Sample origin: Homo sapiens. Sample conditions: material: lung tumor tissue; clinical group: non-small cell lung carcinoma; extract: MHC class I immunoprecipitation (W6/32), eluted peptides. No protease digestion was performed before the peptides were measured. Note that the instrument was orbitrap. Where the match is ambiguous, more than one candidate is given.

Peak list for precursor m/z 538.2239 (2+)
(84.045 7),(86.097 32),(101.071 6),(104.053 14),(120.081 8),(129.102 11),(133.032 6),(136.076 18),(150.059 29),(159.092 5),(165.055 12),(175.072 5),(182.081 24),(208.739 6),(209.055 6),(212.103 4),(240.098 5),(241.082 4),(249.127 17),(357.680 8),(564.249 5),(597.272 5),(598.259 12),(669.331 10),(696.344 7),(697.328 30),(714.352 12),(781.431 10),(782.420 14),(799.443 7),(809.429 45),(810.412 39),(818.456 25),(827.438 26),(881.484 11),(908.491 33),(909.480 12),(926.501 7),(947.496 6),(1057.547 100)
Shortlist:
1. MPTAYNTDY, probability 90%
Modified residues: none | Chemical formula: C47H66N10O17S | Calculated mass: 1074.4328 Da | Measured neutral mass: 1074.433 Da | Residues the ladder does not order: M1-Y5, N6-D8
What each peak is:
* 104.053 = imm. M
* 136.076 = imm. Y
* 182.081 = y1
* 564.249 = b5
Probable co-eluting peptide: QENSRVIVM/2 at m/z 538.28, with y1 150.059, y2 249.127, b6 714.352, y7 818.456, b7 827.438, b8 926.501, y8 947.496